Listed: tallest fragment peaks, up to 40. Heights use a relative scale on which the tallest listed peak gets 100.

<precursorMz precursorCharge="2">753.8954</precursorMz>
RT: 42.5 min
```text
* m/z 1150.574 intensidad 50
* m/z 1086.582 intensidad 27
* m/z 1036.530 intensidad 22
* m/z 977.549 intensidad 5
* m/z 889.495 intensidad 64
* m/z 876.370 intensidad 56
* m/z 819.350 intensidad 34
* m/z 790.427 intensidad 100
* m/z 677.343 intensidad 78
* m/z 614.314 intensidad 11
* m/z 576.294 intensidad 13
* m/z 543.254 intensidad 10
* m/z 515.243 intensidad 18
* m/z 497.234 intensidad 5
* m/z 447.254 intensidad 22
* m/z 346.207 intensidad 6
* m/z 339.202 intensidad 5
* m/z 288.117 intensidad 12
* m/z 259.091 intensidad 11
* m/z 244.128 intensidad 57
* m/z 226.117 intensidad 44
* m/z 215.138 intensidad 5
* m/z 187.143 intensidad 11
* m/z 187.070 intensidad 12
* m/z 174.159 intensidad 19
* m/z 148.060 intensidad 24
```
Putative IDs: {"AATLNM[Oxidation]VITETGAAK": "99%"}
PTMs: oxidation on M6
Calculated monoisotopic mass: 1505.7759 Da
Precursor mass error: +0.2 ppm
Cleavages seen: 9 of 14
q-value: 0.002
Observed mass: 1505.776 Da
Order taken from the database: A1-T3, G12-K15
Peak labels:
ion	m/z
TL-CO internal	187.143
TL internal	215.138
b3-H2O	226.117
b3	244.128
ETG internal	288.117
b4-H2O	339.202
y4	346.207
y5	447.254
y6	576.294
y7	677.343
y8	790.427
y9	889.495
y10	1036.530
y11	1150.574

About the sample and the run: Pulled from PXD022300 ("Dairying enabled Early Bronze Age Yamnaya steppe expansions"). The proteins underwent trypsin digestion. For these measurements the instrument was Q Exactive HF.